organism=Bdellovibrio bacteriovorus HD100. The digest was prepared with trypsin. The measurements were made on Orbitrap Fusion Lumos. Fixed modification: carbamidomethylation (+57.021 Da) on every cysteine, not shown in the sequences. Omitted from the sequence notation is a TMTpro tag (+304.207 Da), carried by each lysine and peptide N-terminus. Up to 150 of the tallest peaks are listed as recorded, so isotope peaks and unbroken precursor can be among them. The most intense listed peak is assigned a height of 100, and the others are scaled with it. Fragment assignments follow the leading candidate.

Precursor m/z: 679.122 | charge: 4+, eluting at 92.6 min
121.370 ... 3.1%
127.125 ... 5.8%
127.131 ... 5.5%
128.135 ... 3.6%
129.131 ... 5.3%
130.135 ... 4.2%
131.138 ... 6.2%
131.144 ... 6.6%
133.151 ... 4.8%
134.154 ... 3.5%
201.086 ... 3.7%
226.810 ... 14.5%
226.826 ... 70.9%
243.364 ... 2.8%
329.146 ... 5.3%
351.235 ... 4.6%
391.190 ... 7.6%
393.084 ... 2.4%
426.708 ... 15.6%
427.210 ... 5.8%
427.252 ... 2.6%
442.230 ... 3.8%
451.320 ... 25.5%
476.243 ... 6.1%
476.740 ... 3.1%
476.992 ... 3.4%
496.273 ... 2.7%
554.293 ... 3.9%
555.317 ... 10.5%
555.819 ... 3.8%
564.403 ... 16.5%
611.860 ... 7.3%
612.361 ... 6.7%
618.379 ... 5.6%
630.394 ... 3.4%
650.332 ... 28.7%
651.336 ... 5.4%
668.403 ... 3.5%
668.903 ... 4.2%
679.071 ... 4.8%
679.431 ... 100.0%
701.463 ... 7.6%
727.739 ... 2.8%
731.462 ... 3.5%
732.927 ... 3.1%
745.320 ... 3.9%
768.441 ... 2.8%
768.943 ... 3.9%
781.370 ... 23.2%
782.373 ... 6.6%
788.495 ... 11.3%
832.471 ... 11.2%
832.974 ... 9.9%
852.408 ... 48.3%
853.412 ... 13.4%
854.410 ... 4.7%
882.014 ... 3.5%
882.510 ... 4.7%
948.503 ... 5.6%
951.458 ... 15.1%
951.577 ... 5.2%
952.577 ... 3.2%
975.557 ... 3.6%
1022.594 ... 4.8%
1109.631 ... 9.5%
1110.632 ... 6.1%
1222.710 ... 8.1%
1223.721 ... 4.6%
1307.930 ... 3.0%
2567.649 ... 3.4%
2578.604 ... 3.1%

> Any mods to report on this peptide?
Nope.

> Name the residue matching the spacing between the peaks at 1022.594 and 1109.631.
A residue mass of 87.032, that of serine (S), matches the observed gap of 87.037.

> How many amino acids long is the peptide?
A total of 20 residues.

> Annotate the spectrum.
y1 at 451.320 | y2 at 564.403 | y3 at 701.463 | y3^2+ at 351.235 | y4 at 788.495 | y6 at 1022.594 | y7 at 1109.631 | y7^2+ at 555.317 | y8 at 1222.710 | y8^2+ at 611.860 | y9^2+ at 668.403 | y10^2+ at 732.927 | y11^2+ at 768.441 | y13^2+ at 832.471 | b3 at 650.332 | b4 at 781.370 | b5 at 852.408 | internal AE at 201.086 | internal GAAE at 329.146 | internal AEII at 427.252 | reporter at 127.125 | reporter at 127.131 | reporter at 128.135 | reporter at 129.131 | reporter at 130.135 | reporter at 131.138 | reporter at 131.144 | reporter at 133.151 | reporter at 134.154 | y7^2+ iso1 at 555.819 | y8^2+ iso1 at 612.361 | b3 iso1 at 651.336 | y9^2+ iso1 at 668.903 | y11^2+ iso1 at 768.943 | b4 iso1 at 782.373 | y13^2+ iso1 at 832.974 | b5 iso1 at 853.412 | b5 iso2 at 854.410 | y7 iso1 at 1110.632 | y8 iso1 at 1223.721

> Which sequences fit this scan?
1. SEEMAVVGAAEIISAYSHLK: almost certain

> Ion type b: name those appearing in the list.
b3, b4 and b5.